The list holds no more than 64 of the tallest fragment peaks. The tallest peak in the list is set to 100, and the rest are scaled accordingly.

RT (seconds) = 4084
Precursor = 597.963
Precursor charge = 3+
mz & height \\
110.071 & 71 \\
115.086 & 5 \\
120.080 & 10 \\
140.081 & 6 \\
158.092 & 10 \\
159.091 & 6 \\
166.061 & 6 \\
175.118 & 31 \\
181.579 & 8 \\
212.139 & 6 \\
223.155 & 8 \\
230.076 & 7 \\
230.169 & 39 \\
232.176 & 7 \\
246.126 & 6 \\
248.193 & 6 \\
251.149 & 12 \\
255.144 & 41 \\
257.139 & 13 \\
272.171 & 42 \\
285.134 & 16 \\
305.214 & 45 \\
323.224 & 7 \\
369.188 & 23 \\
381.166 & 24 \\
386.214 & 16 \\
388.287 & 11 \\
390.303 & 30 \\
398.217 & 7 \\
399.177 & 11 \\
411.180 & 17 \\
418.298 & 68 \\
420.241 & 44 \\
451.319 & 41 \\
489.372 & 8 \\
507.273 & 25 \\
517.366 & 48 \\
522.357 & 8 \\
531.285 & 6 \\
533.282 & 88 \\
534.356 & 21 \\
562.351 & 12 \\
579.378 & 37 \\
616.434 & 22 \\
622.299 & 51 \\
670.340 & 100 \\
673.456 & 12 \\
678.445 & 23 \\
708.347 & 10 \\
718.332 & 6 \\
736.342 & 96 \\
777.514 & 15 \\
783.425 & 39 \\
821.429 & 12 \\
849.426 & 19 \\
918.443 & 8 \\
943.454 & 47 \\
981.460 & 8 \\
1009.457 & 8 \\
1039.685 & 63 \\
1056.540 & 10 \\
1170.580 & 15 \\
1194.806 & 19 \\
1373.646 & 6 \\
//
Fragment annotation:
immonium H 110.071
immonium F 120.080
y1-NH3 158.092
y1 175.118
LH-CO internal 223.155
N[+0.9840]N internal 230.076
LH internal 251.149
y2-NH3 255.144
HF-CO internal 257.139
y2 272.171
HF internal 285.134
whole tag 305.214
y3-NH3 369.188
y3 386.214
LHF internal 398.217
HFN internal 399.177
C[+57.0215]LH internal 411.180
b1 420.241
b2 507.273
y4 533.282
b3 622.299
y5 670.340
a4 708.347
b4-H2O 718.332
b4 736.342
y6 783.425
a5 821.429
b5 849.426
y7 943.454
a6 981.460
b6 1009.457
y8 1056.540
y9 1170.580
Ranked matches:
  [+304.2071]-DSN[+0.9840]NLC[+57.0215]LHFNPR, 0.99
Formula: C70[13C]7H119N21[15N]2O24S
Calculated monoisotopic mass: 1790.8695 Da
Cleavages seen: 11 of 11
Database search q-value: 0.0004
Neutral mass: 1790.867 Da
Order not fixed by the main ion series: none

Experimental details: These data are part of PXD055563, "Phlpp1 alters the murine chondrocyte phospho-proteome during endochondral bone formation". The sample derives from Mus musculus. Experimental condition: material: chondrocytes; extract: total protein (unenriched); fraction: 09. Protease used: trypsin. Acquisition instrument: Orbitrap Fusion Lumos.